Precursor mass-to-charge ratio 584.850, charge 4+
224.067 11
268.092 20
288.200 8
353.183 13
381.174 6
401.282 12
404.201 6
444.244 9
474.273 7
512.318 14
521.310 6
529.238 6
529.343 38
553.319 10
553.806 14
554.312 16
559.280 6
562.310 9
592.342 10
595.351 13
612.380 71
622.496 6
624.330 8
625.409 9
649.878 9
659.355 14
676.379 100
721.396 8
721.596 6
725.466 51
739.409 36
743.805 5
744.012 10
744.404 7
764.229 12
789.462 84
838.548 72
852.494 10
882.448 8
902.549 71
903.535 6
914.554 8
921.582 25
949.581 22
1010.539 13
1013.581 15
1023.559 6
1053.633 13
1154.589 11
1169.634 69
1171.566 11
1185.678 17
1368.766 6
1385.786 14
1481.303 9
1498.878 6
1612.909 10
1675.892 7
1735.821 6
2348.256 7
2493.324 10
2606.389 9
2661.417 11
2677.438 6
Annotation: 914.554 y7, 1185.678 y10, 649.878 y11++, 1385.786 y12, 1498.878 y13, 1612.909 y14, 625.409 b7, 1053.633 y9-NH3, 1368.766 y12-NH3, 903.535 b18-H2O++
Candidates:
1. GKLGLVGVNLSLDGVKSWLKPR (fairly confident)
Mods: none; Matched intensity: 8%; Cleavages seen: 7 of 21; Protein: ATP-citrate synthase (Acly, Q91V92); Protein's organism: Mus musculus; Order not shown by the fragments: G1-G7, D13-V15, K16-R22

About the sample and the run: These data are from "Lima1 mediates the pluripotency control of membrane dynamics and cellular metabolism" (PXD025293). This sample is of Mus musculus origin. Sample conditions: treatment: proximity-dependent biotinylation of Lima1 interactors; extract: anti-biotin antibody enrichment of biotinylated peptides. Digestion of the proteins employed trypsin. The data come from timsTOF Pro. The peak lists were processed by MaxQuant, which moves fragments of known charge to their 1+ m/z.